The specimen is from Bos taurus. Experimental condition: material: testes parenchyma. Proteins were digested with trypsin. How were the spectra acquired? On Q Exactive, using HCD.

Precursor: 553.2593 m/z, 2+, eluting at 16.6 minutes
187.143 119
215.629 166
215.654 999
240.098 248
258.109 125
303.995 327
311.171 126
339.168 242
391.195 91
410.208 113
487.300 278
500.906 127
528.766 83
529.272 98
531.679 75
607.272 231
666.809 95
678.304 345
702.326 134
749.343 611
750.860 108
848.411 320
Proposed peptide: EQVAASESER (99%)
Calculated monoisotopic mass: 1104.5047 Da
Error: -0.6 ppm
Matched intensity: 46%
Source protein: Nuclear autoantigenic sperm protein (NASP, Q2T9P4)
Precursor neutral mass: 1104.504 Da
Marked peaks:
ion	m/z
y7	749.343
y6	678.304
y8	848.411
b2-H2O	240.098
b3-H2O	339.168
y5	607.272
b2	258.109
b4-H2O	410.208
y3	391.195